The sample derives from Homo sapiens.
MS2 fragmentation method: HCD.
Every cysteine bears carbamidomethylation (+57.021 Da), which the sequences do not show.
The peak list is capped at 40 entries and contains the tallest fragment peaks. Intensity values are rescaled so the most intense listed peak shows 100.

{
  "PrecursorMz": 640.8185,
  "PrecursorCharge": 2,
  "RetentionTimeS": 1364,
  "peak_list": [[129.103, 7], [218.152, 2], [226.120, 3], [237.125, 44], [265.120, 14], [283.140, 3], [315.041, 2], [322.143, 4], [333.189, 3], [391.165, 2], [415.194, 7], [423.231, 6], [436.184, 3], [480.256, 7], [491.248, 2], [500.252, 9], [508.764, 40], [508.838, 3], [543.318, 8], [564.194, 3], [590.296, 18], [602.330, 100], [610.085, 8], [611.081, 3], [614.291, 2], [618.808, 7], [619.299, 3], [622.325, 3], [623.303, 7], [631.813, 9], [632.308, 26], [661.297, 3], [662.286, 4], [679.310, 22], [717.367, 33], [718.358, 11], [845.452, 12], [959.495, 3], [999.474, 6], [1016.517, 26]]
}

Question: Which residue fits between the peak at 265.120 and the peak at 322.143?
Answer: The two peaks differ by 57.023; this matches glycine (G), residue mass 57.021.

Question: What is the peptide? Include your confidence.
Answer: TYGNKDPTAASR (99%)

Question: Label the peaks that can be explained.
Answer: y6 602.330 | a2 237.125 | y10 2+ 508.764 | y7 717.367 | y10 1016.517 | parent-NH3 2+ 632.308 | b6 679.310 | y11 2+ 590.296 | b2 265.120 | y8 845.452 | y10-NH3 2+ 500.252 | parent-H2O 2+ 631.813 | internal GNKD 415.194 | y9 2+ 480.256 | y8 2+ 423.231 | b6-NH3 662.286 | b3 322.143 | b4 436.184 | y9 959.495 | y3 333.189 | b6-H2O 661.297

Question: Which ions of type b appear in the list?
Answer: b2, b3, b4 and b6.

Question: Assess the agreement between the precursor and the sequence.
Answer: The theoretical value, m/z 640.8151, yields a relative error of +5.3 ppm.

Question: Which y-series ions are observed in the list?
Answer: y3, y6, y7, y8, y9, y10 and y11.

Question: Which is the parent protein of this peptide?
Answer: tRNA wybutosine-synthesizing protein 5 (TYW5, A2RUC4), residues 263 to 274.